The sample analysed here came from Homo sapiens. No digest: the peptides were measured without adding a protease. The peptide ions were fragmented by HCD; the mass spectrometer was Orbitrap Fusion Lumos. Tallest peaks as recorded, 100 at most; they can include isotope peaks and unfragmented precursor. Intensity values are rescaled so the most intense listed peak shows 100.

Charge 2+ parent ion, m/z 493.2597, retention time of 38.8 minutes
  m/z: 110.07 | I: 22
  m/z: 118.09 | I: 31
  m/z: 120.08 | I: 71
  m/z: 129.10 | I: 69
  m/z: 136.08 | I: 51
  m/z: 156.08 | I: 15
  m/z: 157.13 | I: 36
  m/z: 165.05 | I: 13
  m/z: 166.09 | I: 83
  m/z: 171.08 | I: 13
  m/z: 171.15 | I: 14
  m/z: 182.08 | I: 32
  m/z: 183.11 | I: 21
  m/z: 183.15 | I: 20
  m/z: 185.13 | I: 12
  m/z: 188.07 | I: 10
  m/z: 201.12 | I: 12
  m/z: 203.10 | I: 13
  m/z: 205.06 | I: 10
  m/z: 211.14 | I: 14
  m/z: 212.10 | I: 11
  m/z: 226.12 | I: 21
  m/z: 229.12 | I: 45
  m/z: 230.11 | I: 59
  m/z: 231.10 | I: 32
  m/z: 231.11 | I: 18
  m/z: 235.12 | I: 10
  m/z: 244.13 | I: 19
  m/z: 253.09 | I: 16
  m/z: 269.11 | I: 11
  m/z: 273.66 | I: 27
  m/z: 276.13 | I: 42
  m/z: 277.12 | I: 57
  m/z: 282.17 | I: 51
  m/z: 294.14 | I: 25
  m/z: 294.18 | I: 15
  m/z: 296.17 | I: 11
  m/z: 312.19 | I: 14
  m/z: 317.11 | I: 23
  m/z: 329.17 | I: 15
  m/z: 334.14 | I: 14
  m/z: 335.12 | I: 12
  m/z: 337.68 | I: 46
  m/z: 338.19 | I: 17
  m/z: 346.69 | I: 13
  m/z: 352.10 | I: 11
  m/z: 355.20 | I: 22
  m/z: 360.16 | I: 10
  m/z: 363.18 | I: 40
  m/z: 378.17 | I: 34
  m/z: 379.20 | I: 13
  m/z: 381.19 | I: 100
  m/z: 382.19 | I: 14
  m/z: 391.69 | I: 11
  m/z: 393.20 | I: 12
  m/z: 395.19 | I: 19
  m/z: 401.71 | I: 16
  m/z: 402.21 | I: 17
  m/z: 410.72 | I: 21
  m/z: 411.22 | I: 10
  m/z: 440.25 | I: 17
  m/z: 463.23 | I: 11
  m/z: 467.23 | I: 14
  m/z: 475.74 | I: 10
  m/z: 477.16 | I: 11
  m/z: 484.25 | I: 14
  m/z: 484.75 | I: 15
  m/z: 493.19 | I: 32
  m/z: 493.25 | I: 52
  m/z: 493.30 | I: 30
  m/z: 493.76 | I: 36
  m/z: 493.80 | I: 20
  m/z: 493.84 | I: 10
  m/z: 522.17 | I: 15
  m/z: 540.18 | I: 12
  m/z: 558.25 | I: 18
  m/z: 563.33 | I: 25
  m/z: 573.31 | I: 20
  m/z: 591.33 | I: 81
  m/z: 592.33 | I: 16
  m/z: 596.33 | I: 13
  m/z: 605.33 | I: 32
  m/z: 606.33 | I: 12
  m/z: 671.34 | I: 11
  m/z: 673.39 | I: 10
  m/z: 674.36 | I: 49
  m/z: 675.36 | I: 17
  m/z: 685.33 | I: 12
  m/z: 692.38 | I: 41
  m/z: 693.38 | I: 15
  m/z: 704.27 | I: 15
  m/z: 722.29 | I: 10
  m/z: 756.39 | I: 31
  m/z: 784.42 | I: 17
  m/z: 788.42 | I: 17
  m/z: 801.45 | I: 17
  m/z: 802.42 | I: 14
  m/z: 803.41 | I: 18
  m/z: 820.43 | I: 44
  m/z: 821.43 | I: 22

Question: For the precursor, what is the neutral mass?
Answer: Neutral mass = 2 × (m/z − 1.00728) = 984.505 Da.

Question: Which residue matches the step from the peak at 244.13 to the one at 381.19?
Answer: The gap equals 137.06 and corresponds to histidine (H), which has a residue mass of 137.06.

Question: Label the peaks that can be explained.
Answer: 166.09 [y1 +F], 294.14 [y2 +Q], 395.19 [y3 +T], 605.33 [y5 +PI], 244.13 [b2 +KD], 381.19 [b3 +H], 591.33 [b5 +PI], 296.17 [b5²⁺], 692.38 [b6 +T], 346.69 [b6²⁺], 820.43 [b7 +Q], 410.72 [b7²⁺], 276.13 [y2-H2O], 277.12 [y2-NH3], 378.17 [y3-NH3], 226.12 [b2-H2O], 363.18 [b3-H2O], 231.11 [b4-NH3²⁺], 573.31 [b5-H2O], 674.36 [b6-H2O], 337.68 [b6-H2O²⁺], 802.42 [b7-H2O], 803.41 [b7-NH3], 401.71 [b7-H2O²⁺], 402.21 [b7-NH3²⁺], 563.33 [a5], 484.25 [parent-H2O²⁺], 484.75 [parent-NH3²⁺], 183.15 [internal PI-CO], 211.14 [internal PI], 212.10 [internal TQ-H2O], 230.11 [internal TQ], 235.12 [internal HP], 253.09 [internal DH], 294.18 [internal PIT-H2O], 312.19 [internal PIT], 440.25 [internal PITQ], 463.23 [internal DHPI], 110.07 [Imm-H], 120.08 [Imm-F], 338.19 [b6-H2O²⁺ isotope], 382.19 [b3 isotope], 411.22 [b7²⁺ isotope], 592.33 [b5 isotope], 606.33 [y5 isotope], 675.36 [b6-H2O isotope], 693.38 [b6 isotope], 821.43 [b7 isotope]

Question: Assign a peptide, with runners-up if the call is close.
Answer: KDHPITQF (firm)

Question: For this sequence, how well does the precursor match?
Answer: Calculated m/z 493.2587 implies an error of +2.0 ppm.